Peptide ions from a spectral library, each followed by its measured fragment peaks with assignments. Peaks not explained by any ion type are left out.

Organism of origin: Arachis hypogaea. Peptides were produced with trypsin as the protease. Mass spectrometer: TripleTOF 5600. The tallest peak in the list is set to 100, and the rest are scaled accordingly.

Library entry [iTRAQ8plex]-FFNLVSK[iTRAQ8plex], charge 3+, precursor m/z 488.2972
187.106	1	VS internal
262.119	10	FN internal
305.210	16	intact tag
424.284	22	a1
451.313	19	y1
452.278	84	b1
520.339	2	y2-H2O
538.347	65	y2
571.352	17	a2
599.347	38	b2
637.416	15	y3
685.393	12	a3
713.388	100	b3
798.482	9	a4
826.471	2	b4
ID confidence: 0.99

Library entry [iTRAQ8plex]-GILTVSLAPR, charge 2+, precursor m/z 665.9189
175.120	3	y1
255.145	6	y2-NH3
272.172	4	y2
305.212	2	intact tag
343.210	2	y3
362.232	8	b1
447.322	2	a2
475.322	6	b2
543.329	4	y5
588.391	2	b3
642.387	2	y6
671.433	2	b4-H2O
743.446	4	y7
856.534	10	y8
969.626	2	y9
970.609	2	b7-H2O
1330.834	100	parent
ID confidence: 0.99

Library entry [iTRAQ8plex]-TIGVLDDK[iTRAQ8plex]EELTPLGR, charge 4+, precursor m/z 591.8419
175.117	49	y1
345.229	21	y3
406.255	61	b1
425.254	34	y4-NH3
442.277	100	y4
501.335	40	b2-H2O
543.332	21	y5
576.365	94	b3
656.398	38	y6
663.357	25	DDK[iTRAQ8plex] internal
675.442	32	b4
785.445	22	y7
914.485	27	y8
1576.863	35	y11
ID confidence: 0.99